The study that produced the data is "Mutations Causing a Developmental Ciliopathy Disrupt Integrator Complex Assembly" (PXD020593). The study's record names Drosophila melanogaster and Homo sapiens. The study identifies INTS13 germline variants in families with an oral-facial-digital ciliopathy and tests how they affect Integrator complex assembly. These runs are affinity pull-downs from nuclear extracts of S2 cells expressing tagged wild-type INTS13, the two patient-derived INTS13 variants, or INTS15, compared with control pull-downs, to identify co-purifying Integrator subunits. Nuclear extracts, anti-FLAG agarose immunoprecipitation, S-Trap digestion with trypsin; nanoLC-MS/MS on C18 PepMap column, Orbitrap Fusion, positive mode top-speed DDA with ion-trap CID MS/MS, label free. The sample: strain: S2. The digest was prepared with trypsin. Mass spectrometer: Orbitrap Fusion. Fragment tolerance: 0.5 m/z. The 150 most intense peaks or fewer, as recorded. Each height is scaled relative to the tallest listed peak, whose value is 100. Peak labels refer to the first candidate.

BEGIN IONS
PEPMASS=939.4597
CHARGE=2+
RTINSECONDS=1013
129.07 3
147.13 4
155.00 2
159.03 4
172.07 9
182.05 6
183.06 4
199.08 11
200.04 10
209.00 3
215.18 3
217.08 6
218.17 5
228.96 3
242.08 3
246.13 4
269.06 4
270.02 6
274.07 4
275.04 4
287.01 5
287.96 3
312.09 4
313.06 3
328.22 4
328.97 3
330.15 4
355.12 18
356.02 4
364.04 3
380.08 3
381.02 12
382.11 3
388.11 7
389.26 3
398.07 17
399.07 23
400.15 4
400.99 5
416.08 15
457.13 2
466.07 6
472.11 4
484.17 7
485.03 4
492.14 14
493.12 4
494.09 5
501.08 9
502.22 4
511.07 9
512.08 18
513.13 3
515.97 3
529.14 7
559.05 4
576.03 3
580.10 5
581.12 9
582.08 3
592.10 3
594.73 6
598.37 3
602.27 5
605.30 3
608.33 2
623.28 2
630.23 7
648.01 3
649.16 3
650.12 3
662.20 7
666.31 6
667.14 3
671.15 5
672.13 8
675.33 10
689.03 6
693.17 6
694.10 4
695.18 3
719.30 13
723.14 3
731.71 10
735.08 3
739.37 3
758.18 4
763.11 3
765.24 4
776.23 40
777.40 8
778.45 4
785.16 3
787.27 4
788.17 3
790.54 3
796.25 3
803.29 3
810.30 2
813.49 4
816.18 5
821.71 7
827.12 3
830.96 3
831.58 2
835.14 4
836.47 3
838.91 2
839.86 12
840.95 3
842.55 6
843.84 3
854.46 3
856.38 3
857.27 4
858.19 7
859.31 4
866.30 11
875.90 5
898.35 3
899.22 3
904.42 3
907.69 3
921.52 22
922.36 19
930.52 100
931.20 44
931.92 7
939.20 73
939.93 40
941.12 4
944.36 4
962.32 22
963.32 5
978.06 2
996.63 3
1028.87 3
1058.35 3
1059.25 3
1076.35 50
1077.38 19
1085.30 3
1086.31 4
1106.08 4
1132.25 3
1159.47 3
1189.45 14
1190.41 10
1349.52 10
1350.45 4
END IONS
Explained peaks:
y1 +K 147.13
y3 +HA 355.12
y4 +H 492.14
y5 +L 605.30
y6 +G 662.20
y7 +G 719.30
y8 +G 776.23
y9 +W 962.32
y10 +N 1076.35
y11 +I 1189.45
y12 +C(cam) 1349.52
y12(2+) 675.33
y13(2+) +I 731.71
y15(2+) +SE 839.86
b3 +QAS 287.01
b4 +E 416.08
b5 +I 529.14
b10 1159.47
b2-18 182.05
b3-18 269.06
b3-17 270.02
b4-18 398.07
b4-17 399.07
b5-18 511.07
b5-17 512.08
b6-18 671.15
b6-17 672.13
b7-17 785.16
b8-18 898.35
b8-17 899.22
a2 172.07
a4 388.11
a5 501.08
b16(2+) or y16-18(2+) 866.30
parent-18(2+) 930.52
parent-17(2+) 931.20
imm(W) 159.03
y3 isotope 356.02
b4-17 isotope 400.15
y4 isotope 493.12
b5-17 isotope 513.13
y8 isotope 777.40
y9 isotope 963.32
y10 isotope 1077.38
y11 isotope 1190.41
y12 isotope 1350.45
Best hit: QASEIC(cam)INWGGGLHHAK - 0.99
Mods: carbamidomethylation on C6 | Molecular formula: C81H124N26O24S | Calculated mass: 1876.9003 Da | Explained intensity: 52% | Bonds covered: 14 of 16 | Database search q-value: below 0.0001 | Measured neutral mass: 1876.905 Da